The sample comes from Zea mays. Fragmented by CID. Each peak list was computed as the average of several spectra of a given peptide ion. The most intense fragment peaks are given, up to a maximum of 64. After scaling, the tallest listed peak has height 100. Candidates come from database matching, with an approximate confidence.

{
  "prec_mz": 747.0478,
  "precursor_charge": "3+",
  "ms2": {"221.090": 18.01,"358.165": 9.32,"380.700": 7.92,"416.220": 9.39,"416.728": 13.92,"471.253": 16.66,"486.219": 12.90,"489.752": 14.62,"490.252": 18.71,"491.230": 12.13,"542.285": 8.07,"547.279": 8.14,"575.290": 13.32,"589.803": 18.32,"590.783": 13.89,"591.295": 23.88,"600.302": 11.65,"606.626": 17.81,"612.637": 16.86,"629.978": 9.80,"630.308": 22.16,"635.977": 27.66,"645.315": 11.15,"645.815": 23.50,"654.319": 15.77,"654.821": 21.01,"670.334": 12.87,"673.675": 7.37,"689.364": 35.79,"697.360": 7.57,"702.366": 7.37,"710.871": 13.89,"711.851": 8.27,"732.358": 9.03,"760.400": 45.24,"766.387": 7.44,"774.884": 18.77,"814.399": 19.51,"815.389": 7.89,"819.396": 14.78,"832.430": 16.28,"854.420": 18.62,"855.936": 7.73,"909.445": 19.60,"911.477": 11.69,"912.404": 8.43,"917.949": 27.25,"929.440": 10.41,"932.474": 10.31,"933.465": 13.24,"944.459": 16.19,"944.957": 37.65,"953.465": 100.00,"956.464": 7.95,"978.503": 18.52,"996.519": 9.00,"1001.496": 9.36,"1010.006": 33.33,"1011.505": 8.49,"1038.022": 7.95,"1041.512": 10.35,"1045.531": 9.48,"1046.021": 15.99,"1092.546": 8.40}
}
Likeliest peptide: GHGPAAVVAAFNSQLQGTQAIAM (confidence 0.99)
Modified residues: none; Calculated mass: 2238.1215 Da; Cleavages seen: 13 of 22
Interpreted peaks: 221.090: y2; 819.396: y8; 932.474: y9; 491.230: b6; 689.364: b8; 760.400: b9; 380.700: b9^2+; 416.220: b10^2+; 978.503: b11; 489.752: b11^2+; 1092.546: b12; 654.319: b14^2+; 710.871: b15^2+; 774.884: b16^2+; 917.949: b19^2+; 953.465: b20^2+; 1010.006: b21^2+; 1045.531: b22^2+; 645.315: b14-H2O^2+; 645.815: b14-NH3^2+; 766.387: b16-NH3^2+; 909.445: b19-NH3^2+; 944.459: b20-H2O^2+; 944.957: b20-NH3^2+; 1001.496: b21-NH3^2+; 358.165: GTQA internal; 654.821: b14^2+ iso1; 1046.021: b22^2+ iso1